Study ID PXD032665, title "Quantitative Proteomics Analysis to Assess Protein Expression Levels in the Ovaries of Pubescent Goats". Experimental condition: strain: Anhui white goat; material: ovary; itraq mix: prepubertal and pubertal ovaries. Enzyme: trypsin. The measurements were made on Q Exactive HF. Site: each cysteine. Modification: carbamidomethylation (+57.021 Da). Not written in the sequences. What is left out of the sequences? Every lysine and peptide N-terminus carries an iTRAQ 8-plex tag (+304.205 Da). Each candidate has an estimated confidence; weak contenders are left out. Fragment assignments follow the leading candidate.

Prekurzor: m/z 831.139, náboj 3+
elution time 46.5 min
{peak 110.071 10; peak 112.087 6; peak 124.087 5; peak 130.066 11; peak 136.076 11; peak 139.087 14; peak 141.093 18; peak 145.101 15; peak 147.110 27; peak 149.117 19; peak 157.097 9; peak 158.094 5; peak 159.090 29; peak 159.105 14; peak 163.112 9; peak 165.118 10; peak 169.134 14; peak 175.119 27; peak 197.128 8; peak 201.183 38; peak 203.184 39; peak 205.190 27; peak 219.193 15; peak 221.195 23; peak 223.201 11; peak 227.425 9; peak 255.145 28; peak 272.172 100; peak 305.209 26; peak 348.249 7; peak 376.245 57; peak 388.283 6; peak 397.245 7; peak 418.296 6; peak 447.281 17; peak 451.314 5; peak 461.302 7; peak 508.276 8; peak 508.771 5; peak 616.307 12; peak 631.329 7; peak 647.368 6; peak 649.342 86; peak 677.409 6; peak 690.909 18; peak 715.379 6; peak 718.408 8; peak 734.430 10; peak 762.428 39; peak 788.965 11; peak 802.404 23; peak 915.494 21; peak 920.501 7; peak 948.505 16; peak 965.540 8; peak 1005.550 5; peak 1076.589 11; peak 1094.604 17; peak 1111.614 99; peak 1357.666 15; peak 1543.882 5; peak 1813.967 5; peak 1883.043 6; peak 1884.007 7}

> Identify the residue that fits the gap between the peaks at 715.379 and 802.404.
The gap is 87.025, which matches serine (S), residue mass 87.032.

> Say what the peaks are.
imm R-NH3 = 112.09, y1-NH3+ = 158.09, imm W = 159.09, int(PV-CO) = 169.13, y1+ = 175.12, int(PV) = 197.13, y2-NH3+ = 255.15, y2+ = 272.17, a1+ = 348.25, b1+ = 376.25, int(PVLS) = 397.25, b2+ = 447.28, y5+ = 616.31, b4-H2O+ = 631.33, b4+ = 649.34, b7++ = 690.91, y6+ = 715.38, a5+ = 734.43, b5+ = 762.43, b9++ = 788.97, y7+ = 802.40, y8+ = 915.49, b6+ = 948.51, y10-NH3+ = 1094.60, y10+ = 1111.61, y11+ = 1543.88

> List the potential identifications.
AASDIWKPVLSVNTEPR (high, 99%)